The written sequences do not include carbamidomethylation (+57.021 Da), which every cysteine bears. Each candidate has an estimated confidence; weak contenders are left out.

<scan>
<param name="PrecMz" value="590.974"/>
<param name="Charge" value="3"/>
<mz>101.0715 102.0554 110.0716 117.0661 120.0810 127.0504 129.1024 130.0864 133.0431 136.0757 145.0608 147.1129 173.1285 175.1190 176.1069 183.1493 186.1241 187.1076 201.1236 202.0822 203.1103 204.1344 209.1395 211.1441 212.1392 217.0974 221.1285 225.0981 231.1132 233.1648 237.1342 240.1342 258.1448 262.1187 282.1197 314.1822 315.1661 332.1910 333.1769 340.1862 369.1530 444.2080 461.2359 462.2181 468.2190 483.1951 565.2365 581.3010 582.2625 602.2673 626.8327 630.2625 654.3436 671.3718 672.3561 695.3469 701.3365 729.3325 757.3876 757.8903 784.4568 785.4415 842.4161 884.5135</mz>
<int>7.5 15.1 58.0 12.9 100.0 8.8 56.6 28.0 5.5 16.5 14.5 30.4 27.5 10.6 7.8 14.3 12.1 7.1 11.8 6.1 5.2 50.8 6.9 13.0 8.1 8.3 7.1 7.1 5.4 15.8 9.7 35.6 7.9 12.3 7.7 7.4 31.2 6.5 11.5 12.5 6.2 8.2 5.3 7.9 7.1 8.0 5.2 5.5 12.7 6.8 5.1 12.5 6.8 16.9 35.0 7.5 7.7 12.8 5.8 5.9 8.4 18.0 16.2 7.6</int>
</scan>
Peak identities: 147.1129 -> y(1) +K, 204.1344 -> y(2) +G, 333.1769 -> y(3) +Q(+0.98), 462.2181 -> y(4) +E, 672.3561 -> y(6) +PL, 785.4415 -> y(7) +L, 884.5135 -> y(8) +V, 626.8327 -> y(12)++, 757.3876 -> y(14)++ +FN, 145.0608 -> b(2) +GS, 258.1448 -> b(3) +I, 444.2080 -> b(9)++, 129.1024 -> y(1)-H2O, 130.0864 -> y(1)-NH3, 186.1241 -> y(2)-H2O, 187.1076 -> y(2)-NH3, 315.1661 -> y(3)-H2O, 654.3436 -> y(6)-H2O, 127.0504 -> b(2)-H2O, 240.1342 -> b(3)-H2O, 117.0661 -> a(2), 173.1285 -> internal SI-CO, 183.1493 -> internal LP-CO, 201.1236 -> internal SI, 202.0822 -> internal NS, 209.1395 -> internal HV-CO, 211.1441 -> internal LP, 225.0981 -> internal SH, 237.1342 -> internal HV, 262.1187 -> internal FN, 282.1197 -> internal GSH, 340.1862 -> internal PLE, 369.1530 -> internal SGSH, 102.0554 -> immonium E, 110.0716 -> immonium H, 120.0810 -> immonium F, 757.8903 -> y(14)++ M+1
Interpretation: GSIFNSGSHVLPLEQ(+0.98)GK (0.85)
PTMs: deamidation on Q15
Formula: C78H123N21O26
Calculated mass: 1769.8948 Da
Neutral mass: 1769.900 Da
Order not fixed by the main ion series: G1-S2, F4-N5, S6-H9, P12-L13

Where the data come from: Source organism: Rattus norvegicus. The sample: method: nanoLC-MS/MS, data-dependent acquisition, label-free. The digest was prepared with trypsin.